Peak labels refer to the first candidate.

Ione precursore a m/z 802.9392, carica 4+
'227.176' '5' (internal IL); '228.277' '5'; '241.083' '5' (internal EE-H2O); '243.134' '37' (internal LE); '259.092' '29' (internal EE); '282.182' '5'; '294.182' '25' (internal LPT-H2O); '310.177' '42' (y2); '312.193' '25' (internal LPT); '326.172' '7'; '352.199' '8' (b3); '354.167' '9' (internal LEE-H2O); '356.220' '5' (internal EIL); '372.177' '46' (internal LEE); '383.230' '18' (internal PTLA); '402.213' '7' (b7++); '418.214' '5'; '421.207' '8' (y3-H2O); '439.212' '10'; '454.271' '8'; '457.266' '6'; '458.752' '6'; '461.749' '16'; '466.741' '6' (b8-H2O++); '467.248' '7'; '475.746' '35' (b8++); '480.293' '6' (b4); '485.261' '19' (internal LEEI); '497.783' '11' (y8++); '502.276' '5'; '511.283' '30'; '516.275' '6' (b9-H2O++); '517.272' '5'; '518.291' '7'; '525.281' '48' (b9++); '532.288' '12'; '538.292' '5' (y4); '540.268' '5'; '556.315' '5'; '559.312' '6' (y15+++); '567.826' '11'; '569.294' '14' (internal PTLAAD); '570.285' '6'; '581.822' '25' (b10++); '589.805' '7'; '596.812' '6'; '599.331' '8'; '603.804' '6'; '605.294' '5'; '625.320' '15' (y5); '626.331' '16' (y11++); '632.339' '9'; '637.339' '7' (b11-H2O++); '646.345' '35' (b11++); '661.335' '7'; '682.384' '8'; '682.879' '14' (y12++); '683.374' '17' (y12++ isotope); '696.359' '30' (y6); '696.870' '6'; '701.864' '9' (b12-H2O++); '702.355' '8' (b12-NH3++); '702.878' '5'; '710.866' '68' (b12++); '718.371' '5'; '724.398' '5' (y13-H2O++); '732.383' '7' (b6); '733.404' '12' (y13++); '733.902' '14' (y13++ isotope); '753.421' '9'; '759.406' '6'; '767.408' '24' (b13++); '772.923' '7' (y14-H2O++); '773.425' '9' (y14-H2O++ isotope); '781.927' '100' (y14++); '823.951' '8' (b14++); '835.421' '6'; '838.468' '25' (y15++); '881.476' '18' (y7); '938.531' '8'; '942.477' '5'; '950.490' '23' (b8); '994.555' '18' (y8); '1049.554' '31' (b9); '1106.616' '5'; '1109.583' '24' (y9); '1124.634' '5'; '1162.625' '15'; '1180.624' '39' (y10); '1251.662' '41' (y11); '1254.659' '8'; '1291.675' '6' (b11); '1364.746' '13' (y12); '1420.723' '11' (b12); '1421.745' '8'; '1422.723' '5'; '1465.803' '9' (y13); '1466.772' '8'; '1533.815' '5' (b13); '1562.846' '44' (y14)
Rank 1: LTHKHDAFVLEEILPTLAADLK(+57.02)ASVEYK (confidence 0.90)
Modified residues: carbamidomethylation on K22
Formula: C147H234N36O44
Error: +3.0 ppm
Explained intensity: 78%
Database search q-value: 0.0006
Species: Bombyx mori
Observed mass: 3207.728 Da

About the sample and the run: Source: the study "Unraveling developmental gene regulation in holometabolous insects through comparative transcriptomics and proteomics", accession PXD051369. The origin of the sample is Bombyx mori. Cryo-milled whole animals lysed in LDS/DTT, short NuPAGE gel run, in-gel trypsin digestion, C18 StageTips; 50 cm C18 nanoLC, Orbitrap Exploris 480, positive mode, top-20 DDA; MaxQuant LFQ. Sample details: material: whole animal; time: egg, freshly laid (white); stage: egg. enzyme=trypsin. Mass spectrometer Orbitrap Exploris 480, fragmentation HCD.